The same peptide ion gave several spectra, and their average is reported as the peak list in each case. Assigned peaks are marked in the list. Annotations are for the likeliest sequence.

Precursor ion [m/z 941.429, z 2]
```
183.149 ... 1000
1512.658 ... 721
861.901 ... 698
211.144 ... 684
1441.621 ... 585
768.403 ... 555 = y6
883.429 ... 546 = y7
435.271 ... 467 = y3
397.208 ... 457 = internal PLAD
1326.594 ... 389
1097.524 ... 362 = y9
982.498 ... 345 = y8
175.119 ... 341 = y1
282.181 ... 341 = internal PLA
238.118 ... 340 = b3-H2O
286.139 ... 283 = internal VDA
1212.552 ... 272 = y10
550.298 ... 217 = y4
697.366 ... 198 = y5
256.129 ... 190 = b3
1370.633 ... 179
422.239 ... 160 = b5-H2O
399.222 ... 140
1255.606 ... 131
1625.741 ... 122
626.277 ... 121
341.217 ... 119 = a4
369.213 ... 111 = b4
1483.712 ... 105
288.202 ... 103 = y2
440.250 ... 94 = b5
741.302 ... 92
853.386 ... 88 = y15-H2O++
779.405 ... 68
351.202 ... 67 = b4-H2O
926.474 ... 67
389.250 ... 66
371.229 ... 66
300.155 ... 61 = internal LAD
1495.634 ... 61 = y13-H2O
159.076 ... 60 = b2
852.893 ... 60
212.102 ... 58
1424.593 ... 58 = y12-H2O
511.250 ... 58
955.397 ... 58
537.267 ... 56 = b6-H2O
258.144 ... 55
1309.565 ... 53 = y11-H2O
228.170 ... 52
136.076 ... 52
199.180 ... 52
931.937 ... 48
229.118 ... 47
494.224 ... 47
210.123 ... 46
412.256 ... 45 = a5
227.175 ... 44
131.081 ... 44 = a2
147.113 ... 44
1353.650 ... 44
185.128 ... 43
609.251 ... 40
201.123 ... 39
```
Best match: GTPLADN[+0.9840]DDVDAFDFIR 0.99
PTMs: deamidation on N7
Calculated monoisotopic mass: 1880.8428 Da
Intensity explained: 50%
Protein: Biotin synthase (bioB, P12996)
Species: Escherichia coli

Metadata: Biological source: Escherichia coli. The method of fragmentation was HCD.